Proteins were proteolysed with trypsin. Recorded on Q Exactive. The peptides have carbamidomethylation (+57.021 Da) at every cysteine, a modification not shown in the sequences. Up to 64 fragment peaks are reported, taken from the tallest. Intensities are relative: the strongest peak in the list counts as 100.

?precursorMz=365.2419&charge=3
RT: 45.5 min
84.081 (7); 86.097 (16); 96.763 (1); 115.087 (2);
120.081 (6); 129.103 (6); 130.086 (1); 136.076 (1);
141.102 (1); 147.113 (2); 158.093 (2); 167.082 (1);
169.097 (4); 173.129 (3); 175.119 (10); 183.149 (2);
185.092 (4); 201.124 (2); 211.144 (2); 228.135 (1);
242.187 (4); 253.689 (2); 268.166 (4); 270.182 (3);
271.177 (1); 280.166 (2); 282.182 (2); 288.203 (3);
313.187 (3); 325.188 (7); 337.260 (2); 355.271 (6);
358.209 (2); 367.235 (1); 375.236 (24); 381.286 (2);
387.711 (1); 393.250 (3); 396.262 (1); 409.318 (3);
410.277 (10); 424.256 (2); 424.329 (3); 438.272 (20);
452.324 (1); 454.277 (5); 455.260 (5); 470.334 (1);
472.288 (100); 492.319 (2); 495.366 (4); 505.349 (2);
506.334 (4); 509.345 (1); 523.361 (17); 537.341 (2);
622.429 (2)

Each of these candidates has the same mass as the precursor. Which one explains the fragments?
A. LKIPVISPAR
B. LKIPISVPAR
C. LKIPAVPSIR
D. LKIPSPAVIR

LKIPAVPSIR, choice C.

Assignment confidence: very strong
Peak assignments: 175.119 -> y1; 288.203 -> y2; 375.236 -> y3; 472.288 -> y4; 242.187 -> b2; 355.271 -> b3; 452.324 -> b4; 523.361 -> b5; 622.429 -> b6; 158.093 -> y1-NH3; 271.177 -> y2-NH3; 358.209 -> y3-NH3; 454.277 -> y4-H2O; 455.260 -> y4-NH3; 228.135 -> y4-NH3 2+; 313.187 -> y6-NH3 2+; 337.260 -> b3-H2O; 505.349 -> b5-H2O; 506.334 -> b5-NH3; 424.329 -> a4; 495.366 -> a5; 141.102 -> internal PA-CO; 167.082 -> internal PS-H2O; 169.097 -> internal PA; 173.129 -> internal SI-CO; 183.149 -> internal IP-CO; 185.092 -> internal PS; 201.124 -> internal SI; 211.144 -> internal IP; 268.166 -> internal PAV; 282.182 -> internal IPA; 410.277 -> internal KIPA; 84.081 -> imm K-NH3; 86.097 -> imm L/I